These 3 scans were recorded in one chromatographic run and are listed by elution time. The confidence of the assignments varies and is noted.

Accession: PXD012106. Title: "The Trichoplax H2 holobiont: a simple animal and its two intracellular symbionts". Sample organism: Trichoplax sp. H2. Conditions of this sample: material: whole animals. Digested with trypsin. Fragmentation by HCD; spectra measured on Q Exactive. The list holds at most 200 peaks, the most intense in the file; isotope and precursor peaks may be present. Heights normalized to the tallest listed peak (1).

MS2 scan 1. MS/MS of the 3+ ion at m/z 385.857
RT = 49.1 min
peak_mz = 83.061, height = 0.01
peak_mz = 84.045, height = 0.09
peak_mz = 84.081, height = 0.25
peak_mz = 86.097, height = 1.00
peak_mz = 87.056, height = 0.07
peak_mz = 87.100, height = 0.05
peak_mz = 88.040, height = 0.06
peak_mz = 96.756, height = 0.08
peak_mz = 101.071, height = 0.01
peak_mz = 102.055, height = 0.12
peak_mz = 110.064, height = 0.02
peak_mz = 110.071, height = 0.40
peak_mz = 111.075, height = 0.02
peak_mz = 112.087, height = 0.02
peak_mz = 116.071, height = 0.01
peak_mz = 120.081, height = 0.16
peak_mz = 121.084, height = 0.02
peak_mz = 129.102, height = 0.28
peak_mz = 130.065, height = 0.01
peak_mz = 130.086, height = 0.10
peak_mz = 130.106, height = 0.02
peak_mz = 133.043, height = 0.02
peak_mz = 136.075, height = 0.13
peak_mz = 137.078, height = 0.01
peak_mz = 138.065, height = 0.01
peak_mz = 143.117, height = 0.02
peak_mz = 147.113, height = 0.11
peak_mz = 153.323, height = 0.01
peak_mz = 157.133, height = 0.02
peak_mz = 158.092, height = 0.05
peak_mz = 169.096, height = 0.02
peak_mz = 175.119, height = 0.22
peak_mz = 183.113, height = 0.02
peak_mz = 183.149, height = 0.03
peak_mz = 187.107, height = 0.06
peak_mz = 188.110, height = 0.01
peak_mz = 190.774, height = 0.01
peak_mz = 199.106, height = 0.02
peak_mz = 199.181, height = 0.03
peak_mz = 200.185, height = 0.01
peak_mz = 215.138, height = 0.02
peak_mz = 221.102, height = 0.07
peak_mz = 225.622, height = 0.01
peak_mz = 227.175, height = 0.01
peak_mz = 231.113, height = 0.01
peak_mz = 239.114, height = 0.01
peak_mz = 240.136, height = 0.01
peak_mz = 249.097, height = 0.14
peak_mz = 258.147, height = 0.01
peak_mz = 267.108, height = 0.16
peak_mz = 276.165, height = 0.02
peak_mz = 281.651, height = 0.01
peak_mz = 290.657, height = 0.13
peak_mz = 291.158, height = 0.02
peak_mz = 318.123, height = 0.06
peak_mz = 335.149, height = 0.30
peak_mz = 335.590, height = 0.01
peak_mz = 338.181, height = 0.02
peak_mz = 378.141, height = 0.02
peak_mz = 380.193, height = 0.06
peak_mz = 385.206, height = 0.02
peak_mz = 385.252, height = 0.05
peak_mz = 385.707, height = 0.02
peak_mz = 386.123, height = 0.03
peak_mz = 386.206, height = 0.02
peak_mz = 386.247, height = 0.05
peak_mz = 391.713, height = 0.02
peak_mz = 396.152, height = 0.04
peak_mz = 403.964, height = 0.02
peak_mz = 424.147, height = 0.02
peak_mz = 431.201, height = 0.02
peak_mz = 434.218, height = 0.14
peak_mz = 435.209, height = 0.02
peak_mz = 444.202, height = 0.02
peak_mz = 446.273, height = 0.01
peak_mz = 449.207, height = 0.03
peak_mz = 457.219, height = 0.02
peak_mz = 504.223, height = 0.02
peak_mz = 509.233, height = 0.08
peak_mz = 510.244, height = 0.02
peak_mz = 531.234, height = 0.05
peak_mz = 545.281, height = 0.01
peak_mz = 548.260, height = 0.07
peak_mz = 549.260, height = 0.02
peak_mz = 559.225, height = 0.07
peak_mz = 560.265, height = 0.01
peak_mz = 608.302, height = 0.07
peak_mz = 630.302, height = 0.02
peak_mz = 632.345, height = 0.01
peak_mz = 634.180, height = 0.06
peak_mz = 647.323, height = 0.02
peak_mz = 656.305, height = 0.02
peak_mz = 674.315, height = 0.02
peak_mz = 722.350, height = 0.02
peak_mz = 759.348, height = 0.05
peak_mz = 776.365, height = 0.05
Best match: LEHEVNVC(+57.02)R
Confidence in the match: 99%
Calculated monoisotopic mass: 1154.5502 Da | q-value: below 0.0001
Marked peaks: {"84.045": "E-H2O immonium", "86.097": "L/I immonium", "87.056": "N immonium", "87.100": "L/I immonium M+1", "102.055": "E immonium", "110.071": "H immonium", "111.075": "H immonium M+1", "112.087": "R-NH3 immonium", "133.043": "C(cam) immonium", "158.092": "y1-NH3", "175.119": "y1", "215.138": "a2", "239.114": "internal EH-CO", "249.097": "internal EH-H2O", "267.108": "internal EH", "318.123": "y2-NH3", "335.149": "y2", "378.141": "internal EHE-H2O", "380.193": "b3", "396.152": "internal EHE", "434.218": "y3", "457.219": "y7^2", "509.233": "b4", "531.234": "y4-NH3", "548.260": "y4", "549.260": "y4 M+1", "608.302": "b5", "630.302": "y5-NH3", "647.323": "y5", "722.350": "b6", "759.348": "y6-NH3", "776.365": "y6"}

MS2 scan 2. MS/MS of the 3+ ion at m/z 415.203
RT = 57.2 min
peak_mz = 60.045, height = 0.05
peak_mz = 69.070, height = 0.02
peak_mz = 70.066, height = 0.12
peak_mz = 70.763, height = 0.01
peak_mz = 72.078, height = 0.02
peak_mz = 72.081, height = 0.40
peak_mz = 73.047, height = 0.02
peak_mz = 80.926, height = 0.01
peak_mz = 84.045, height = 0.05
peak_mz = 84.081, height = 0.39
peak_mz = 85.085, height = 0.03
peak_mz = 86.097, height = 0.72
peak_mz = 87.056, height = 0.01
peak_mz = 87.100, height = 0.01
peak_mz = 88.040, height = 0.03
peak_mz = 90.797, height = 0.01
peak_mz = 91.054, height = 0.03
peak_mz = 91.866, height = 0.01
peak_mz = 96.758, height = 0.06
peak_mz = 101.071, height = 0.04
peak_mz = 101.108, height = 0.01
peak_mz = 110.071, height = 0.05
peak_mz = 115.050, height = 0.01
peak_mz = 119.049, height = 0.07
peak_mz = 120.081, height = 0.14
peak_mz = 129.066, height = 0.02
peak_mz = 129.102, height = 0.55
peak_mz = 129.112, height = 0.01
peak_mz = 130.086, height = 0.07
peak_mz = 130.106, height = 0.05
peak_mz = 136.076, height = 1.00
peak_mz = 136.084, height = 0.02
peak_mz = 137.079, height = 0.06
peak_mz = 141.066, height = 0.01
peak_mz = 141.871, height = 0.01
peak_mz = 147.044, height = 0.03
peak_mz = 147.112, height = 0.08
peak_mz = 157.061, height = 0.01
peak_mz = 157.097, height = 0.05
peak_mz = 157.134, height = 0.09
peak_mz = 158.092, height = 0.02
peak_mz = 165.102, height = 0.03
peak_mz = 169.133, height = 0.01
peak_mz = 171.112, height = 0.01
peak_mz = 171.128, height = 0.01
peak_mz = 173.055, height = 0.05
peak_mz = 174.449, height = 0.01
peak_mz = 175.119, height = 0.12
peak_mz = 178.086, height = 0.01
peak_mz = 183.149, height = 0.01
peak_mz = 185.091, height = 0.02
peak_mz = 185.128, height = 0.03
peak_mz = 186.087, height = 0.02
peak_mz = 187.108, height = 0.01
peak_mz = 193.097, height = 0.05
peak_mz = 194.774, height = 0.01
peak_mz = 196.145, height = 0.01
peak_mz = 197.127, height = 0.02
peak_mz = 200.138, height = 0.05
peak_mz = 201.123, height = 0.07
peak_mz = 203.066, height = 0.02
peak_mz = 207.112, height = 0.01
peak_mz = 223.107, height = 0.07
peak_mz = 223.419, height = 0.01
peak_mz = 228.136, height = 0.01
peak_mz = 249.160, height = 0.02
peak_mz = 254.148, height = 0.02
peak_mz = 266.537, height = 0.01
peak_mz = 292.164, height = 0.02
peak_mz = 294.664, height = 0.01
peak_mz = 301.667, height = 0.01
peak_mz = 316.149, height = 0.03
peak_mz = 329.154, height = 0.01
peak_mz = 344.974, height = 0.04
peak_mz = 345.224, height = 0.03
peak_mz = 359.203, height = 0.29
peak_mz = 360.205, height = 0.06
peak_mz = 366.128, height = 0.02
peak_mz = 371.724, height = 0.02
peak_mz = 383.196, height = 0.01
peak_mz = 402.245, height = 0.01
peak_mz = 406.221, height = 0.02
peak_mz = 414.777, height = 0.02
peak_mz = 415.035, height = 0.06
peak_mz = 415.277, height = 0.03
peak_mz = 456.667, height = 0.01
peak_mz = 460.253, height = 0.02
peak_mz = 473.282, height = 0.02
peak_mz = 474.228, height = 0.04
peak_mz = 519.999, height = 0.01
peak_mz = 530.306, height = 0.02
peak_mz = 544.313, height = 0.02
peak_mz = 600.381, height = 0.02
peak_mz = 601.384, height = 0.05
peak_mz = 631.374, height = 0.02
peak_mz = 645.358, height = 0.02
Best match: YSDIYKDPSR
Confidence in the match: 95%
Calculated monoisotopic mass: 1242.5881 Da | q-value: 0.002
Marked peaks: {"60.045": "S immonium", "70.066": "P immonium", "84.081": "K-NH3 immonium", "85.085": "K-NH3 immonium M+1", "86.097": "L/I immonium", "87.100": "L/I immonium M+1", "88.040": "D immonium", "101.108": "K immonium", "129.112": "R immonium", "136.076": "Y immonium", "137.079": "Y immonium M+1", "157.097": "internal PS-CO", "158.092": "y1-NH3", "175.119": "y1", "185.091": "internal PS", "203.066": "internal SD", "223.107": "a2", "292.164": "internal YK", "301.667": "y5^2", "316.149": "internal SDI", "359.203": "y3", "360.205": "y3 M+1", "366.128": "b3", "383.196": "y6^2", "474.228": "y4"}

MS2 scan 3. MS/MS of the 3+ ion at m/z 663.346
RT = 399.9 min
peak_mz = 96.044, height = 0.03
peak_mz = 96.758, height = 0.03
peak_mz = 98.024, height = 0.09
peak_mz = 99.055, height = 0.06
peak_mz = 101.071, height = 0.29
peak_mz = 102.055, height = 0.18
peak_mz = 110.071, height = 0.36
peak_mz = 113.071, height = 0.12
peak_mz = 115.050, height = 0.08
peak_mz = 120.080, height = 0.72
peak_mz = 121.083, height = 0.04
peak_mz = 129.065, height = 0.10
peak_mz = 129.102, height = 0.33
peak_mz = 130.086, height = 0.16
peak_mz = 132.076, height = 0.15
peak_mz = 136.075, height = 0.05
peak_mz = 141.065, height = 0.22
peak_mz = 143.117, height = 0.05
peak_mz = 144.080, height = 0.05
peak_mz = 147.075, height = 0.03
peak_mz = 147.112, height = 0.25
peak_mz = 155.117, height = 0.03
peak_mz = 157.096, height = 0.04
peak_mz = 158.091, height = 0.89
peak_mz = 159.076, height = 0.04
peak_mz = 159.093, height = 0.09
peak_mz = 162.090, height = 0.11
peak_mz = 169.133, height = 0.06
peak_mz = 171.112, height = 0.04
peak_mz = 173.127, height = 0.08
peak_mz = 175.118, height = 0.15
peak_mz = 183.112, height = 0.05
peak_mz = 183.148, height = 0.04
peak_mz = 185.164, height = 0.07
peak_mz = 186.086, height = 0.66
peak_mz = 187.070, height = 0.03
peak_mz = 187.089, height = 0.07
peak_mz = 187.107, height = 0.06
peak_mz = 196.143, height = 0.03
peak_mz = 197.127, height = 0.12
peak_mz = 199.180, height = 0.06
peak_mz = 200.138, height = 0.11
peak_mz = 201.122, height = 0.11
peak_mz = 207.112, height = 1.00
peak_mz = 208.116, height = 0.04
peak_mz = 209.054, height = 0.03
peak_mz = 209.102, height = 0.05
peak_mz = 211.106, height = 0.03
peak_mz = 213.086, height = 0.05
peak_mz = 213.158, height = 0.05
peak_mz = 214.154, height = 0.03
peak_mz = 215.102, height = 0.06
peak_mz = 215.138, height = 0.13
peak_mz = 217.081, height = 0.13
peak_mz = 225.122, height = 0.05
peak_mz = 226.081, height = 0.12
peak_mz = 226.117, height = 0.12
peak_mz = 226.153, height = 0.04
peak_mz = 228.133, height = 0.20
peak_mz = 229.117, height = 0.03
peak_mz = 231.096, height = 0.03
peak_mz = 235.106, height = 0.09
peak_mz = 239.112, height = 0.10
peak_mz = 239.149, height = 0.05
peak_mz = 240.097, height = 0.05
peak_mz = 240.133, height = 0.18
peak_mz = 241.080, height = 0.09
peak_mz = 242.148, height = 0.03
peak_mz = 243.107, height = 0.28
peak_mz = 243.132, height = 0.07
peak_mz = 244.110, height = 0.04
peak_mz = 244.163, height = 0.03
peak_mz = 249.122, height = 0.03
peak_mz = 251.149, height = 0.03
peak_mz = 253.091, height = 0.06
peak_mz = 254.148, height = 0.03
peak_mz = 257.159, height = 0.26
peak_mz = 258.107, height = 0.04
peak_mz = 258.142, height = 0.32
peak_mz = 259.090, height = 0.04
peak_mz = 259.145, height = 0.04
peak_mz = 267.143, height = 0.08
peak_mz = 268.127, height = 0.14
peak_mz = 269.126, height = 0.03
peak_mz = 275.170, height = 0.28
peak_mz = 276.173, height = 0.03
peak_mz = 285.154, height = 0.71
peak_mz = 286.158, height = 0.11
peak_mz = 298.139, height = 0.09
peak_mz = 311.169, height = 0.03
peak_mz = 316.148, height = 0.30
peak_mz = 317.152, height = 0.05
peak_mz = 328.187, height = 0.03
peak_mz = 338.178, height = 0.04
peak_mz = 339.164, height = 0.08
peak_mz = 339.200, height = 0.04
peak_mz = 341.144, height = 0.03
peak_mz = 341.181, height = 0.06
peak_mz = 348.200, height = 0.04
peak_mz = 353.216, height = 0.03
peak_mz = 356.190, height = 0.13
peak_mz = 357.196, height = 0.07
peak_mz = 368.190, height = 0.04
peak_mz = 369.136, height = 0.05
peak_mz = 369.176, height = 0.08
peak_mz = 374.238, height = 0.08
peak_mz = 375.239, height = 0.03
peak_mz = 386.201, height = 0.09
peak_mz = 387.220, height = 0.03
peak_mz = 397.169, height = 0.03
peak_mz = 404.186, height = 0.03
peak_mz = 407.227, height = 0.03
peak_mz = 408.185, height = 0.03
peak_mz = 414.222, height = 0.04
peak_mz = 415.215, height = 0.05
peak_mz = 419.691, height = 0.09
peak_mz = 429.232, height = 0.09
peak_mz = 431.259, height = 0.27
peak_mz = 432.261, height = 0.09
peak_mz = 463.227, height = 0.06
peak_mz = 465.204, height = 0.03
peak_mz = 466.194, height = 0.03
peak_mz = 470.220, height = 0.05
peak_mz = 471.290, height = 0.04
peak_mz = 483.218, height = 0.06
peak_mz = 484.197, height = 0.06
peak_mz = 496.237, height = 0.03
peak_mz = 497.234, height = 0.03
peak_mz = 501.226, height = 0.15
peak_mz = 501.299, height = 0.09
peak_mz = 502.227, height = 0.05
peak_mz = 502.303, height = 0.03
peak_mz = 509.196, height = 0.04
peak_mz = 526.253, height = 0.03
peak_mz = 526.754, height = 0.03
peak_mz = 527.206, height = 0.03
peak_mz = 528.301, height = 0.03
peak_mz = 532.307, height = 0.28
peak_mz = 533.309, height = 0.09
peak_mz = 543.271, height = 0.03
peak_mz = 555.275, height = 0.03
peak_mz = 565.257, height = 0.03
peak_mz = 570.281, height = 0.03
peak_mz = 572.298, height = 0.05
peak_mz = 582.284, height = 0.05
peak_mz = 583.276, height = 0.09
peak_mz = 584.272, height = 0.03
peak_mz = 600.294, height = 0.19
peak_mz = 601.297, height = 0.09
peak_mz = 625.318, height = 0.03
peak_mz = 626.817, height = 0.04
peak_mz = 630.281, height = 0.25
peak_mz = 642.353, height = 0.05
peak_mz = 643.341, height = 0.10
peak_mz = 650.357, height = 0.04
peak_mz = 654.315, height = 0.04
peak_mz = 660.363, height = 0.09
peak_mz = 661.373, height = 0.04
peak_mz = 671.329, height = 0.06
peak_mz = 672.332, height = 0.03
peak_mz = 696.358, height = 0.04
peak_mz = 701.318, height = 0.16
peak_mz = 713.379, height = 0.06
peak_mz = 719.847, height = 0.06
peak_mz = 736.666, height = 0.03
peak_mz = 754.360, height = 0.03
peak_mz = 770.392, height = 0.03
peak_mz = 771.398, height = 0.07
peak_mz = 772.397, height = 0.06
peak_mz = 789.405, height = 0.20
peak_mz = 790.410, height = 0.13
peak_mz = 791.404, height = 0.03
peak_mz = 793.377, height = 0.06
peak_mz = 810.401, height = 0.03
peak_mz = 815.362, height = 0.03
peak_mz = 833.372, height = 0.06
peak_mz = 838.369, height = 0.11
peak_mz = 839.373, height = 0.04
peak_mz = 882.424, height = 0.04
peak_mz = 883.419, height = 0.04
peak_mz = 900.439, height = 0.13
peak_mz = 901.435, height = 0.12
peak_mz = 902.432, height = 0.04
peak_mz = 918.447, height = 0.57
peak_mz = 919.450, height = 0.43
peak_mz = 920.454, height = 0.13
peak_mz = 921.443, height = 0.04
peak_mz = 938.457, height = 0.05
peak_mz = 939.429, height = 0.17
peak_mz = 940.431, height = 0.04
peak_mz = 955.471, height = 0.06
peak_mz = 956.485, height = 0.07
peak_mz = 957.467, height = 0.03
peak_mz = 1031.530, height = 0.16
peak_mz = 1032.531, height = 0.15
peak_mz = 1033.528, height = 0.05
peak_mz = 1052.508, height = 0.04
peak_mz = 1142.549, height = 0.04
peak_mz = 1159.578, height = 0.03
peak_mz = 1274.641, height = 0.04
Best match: TLLWEQEIYLNFYQK
Confidence in the match: 40%
Competing matches: TLLWEQEIYLNFQYK, probability 35%
Marked peaks (first sequence): {"101.071": "Q immonium", "102.055": "E immonium", "120.080": "F immonium", "121.083": "F immonium M+1", "129.102": "y1-H2O", "130.086": "y1-NH3", "136.075": "Y immonium", "147.112": "y1", "159.093": "W immonium", "197.127": "b2-H2O", "211.106": "y3-NH3^2", "215.138": "b2", "257.159": "y2-H2O", "258.142": "y2-NH3", "259.145": "y2-NH3 M+1", "275.170": "y2", "276.173": "y2 M+1", "643.341": "b5", "771.398": "b6", "772.397": "b6 M+1", "882.424": "b7-H2O", "900.439": "b7", "901.435": "b7 M+1", "902.432": "b7 M+2"}
Likely also present: NAVTDVLNQIEEQTGVQK [z=3] - b2 186.086, b3 285.154, y3 374.238, b4 386.201, y4 431.259, b5 501.226, y5 532.307, b6 600.294, y6 660.363, b7 713.379, y7 789.405, y8 918.447, y9 1031.530